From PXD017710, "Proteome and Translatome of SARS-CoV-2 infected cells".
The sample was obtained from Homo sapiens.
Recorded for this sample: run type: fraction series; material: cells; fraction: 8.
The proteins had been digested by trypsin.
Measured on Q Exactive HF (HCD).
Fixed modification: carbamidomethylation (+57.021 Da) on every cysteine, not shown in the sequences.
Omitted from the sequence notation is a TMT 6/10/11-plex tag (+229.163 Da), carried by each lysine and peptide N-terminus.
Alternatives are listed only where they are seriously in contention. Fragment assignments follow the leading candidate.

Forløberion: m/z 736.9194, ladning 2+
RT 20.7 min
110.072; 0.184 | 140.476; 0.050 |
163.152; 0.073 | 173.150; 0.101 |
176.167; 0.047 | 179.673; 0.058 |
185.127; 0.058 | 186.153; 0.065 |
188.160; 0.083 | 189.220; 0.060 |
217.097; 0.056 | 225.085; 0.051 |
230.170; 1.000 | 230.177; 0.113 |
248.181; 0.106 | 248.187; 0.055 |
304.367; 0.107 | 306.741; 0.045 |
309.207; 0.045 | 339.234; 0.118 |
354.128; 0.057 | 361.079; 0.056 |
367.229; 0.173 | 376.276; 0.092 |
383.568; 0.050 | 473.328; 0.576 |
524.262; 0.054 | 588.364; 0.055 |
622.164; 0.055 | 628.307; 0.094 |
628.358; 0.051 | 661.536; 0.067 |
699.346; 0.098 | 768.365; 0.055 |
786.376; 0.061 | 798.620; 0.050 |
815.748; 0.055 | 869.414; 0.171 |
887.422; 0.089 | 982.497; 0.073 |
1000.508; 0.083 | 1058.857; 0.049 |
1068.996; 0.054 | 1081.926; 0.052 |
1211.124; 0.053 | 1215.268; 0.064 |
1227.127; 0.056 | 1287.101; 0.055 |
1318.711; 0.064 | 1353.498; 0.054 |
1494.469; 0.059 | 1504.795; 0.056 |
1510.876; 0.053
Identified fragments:
m/z 110.072: H immonium
m/z 230.170: tag ion
m/z 339.234: a1
m/z 367.229: b1
m/z 376.276: y1
m/z 473.328: y2
m/z 628.307: b3
m/z 699.346: b4
m/z 768.365: b5-H2O
m/z 786.376: b5
m/z 869.414: b6-H2O
m/z 887.422: b6
m/z 982.497: b7-H2O
m/z 1000.508: b7
Leading candidate: HCTASTLPK [99%]
Modifications: only the fixed ones
Calculated mass: 1471.8223 Da
Precursor error: +1.3 ppm
Intensity explained: 54%
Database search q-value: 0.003
Order not shown by the fragments: C2-T3